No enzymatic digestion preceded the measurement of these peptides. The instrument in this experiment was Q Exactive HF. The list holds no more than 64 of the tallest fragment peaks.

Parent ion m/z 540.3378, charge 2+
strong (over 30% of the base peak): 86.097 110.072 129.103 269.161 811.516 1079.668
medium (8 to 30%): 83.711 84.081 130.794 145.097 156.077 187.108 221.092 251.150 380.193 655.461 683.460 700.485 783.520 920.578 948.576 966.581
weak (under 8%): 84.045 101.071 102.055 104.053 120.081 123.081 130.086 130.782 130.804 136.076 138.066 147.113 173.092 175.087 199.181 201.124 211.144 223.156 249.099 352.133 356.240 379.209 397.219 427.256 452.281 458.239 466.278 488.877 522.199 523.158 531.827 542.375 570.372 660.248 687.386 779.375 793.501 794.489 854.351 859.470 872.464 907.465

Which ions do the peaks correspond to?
{"y2 +HL": 269.161, "y3 +Q": 397.219, "b3 +KAR": 356.240, "b5 +TI": 570.372, "b6 +L": 683.460, "b7 +Q": 811.516, "b8 +H": 948.576, "y2-H2O": 251.150, "y3-H2O": 379.209, "y3-NH3": 380.193, "b7-H2O": 793.501, "b7-NH3": 794.489, "b8-NH3²⁺": 466.278, "a5": 542.375, "a6": 655.461, "a7": 783.520, "a8": 920.578, "precursor-NH3²⁺": 531.827, "precursor": 1079.668, "immonium Q-NH3": 84.045, "immonium K-NH3": 84.081, "immonium L/I": 86.097, "immonium Q": 101.071, "immonium H": 110.072}

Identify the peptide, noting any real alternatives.
KARTILQHL
Match probability: 99%

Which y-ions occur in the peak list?
y2 and y3.

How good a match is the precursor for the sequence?
With a calculated m/z of 540.3378, the error comes to -0.1 ppm.

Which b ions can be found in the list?
b3, b5, b6, b7 and b8.